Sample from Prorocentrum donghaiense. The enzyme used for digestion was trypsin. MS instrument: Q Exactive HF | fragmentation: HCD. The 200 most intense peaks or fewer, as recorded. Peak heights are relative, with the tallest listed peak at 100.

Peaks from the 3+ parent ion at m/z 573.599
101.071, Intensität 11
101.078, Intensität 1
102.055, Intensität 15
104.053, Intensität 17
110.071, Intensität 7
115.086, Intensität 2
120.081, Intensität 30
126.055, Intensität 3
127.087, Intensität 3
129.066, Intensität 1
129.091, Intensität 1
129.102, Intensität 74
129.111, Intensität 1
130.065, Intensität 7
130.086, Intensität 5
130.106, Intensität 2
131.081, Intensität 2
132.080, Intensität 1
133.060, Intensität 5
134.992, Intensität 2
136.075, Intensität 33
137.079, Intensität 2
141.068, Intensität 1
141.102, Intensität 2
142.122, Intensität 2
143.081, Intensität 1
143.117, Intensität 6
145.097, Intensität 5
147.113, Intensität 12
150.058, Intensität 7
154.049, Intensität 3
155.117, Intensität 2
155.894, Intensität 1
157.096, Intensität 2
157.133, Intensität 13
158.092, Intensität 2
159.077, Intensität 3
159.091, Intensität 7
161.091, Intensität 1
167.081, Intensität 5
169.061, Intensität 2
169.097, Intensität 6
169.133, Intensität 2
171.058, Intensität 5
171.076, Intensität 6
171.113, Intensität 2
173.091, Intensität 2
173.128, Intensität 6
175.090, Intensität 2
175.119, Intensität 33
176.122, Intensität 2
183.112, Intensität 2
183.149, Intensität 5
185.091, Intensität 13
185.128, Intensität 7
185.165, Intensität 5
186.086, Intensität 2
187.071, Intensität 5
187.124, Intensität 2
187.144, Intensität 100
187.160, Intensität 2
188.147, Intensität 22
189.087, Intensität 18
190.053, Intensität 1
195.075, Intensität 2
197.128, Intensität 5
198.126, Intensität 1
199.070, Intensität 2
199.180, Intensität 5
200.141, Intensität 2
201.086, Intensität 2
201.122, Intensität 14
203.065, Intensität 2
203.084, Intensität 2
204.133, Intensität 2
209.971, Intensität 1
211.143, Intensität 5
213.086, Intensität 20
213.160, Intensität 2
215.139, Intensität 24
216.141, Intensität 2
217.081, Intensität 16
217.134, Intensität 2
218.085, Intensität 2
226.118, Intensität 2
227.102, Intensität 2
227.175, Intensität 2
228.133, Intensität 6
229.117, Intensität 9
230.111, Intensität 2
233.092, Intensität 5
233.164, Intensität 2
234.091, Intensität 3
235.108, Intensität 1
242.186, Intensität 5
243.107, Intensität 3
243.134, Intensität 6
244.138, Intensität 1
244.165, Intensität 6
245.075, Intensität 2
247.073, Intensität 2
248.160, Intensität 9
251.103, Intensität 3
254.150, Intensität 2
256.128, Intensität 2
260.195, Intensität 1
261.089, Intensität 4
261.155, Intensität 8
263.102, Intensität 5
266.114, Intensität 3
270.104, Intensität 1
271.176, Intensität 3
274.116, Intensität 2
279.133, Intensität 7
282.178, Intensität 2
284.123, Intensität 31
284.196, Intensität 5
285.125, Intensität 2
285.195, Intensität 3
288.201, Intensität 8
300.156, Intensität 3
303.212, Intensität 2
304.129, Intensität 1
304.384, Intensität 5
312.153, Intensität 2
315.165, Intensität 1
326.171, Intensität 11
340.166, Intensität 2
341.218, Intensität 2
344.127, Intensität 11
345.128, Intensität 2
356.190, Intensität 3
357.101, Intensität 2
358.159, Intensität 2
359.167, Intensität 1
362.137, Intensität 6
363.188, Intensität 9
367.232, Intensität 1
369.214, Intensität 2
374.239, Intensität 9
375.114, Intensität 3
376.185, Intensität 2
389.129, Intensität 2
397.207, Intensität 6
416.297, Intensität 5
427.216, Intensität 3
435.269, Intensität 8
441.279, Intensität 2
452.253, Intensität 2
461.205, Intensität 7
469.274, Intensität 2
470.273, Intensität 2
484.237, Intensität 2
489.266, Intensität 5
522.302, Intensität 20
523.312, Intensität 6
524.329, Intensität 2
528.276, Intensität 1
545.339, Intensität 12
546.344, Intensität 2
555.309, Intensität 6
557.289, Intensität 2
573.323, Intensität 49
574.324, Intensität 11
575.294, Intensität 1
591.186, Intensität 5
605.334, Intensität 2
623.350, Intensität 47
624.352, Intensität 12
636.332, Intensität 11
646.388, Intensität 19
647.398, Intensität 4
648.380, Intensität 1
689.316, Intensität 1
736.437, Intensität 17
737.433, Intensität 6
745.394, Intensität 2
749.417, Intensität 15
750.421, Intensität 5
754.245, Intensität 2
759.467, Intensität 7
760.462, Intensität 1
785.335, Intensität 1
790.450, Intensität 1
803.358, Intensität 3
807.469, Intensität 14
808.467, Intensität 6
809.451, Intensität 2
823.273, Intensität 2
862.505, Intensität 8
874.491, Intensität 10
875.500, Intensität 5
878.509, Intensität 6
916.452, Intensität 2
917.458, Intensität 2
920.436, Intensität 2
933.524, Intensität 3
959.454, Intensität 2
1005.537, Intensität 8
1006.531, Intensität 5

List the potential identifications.
SEGDSDYSAAITSFIR
Match probability: 99%

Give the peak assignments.
* 623.350 = y5
* 136.075 = imm Y
* 175.119 = y1
* 120.081 = imm F
* 522.302 = y4
* 189.087 = a2
* 736.437 = y6
* 217.081 = b2
* 102.055 = imm E
* 807.469 = y7
* 624.352 = y5 isotope
* 288.201 = y2
* 435.269 = y3
* 737.433 = y6 isotope
* 808.467 = y7 isotope
* 878.509 = y8
* 591.186 = b6
* 271.176 = y2-NH3
* 375.114 = GDSD internal
* 823.273 = b8-H2O
* 137.079 = imm Y isotope
* 199.070 = b2-H2O
* 158.092 = y1-NH3
* 389.129 = b4
* 230.111 = SAA internal
* 218.085 = b2 isotope
* 754.245 = b7
* 176.122 = y1 isotope
* 605.334 = y5-H2O
* 790.450 = y7-NH3

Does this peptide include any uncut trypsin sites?
Missed sites: 0.